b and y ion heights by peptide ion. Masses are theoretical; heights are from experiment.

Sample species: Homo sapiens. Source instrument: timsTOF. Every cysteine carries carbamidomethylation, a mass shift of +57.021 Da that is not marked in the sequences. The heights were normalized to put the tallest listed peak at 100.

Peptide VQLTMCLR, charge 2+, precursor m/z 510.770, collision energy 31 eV
(288.2030 11.6) <y2>
(341.2183 20.6) <b3>
(448.2337 50.9) <y3>
(579.2742 40.4) <y4>
(680.3218 52.0) <y5>
(793.4059 100.0) <y6>
(921.4645 28.5) <y7>

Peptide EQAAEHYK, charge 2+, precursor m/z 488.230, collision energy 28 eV
(258.1085 20.0) <b2>
(310.1761 16.5) <y2>
(329.1456 24.6) <b3>
(447.2350 80.4) <y3>
(576.2776 20.4) <y4>
(647.3148 43.8) <y5>
(666.2842 10.8) <b6>
(718.3519 100.0) <y6>
(829.3475 20.4) <b7>
(846.4105 26.5) <y7>

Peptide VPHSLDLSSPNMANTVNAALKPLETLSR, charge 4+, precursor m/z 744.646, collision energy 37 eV
(334.1874 30.9) <b3>
(421.2194 4.8) <b4>
(472.2822 32.4) <y8^2+>
(517.2693 91.0) <b10^2+>
(534.3035 29.2) <b5>
(599.8613 27.7) <y11^2+>
(649.3304 10.6) <b6>
(675.3295 31.4) <b13^2+>
(706.4170 42.0) <y13^2+>
(718.4094 18.1) <y6>
(756.9409 56.4) <y14^2+>
(762.4145 44.7) <b7>
(813.9623 46.8) <y15^2+>
(815.4622 100.0) <y7>
(849.4465 40.4) <b8>
(849.4809 22.3) <y16^2+>
(936.4785 21.3) <b9>
(943.5571 9.6) <y8>
(972.0226 34.0) <y18^2+>
(1020.5490 57.5) <y19^2+>
(1056.6411 21.8) <y9>
(1064.0649 39.4) <y20^2+>
(1127.6783 22.9) <y10>
(1147.5742 12.2) <b11>
(1312.7583 16.0) <y12>
(1411.8268 31.4) <y13>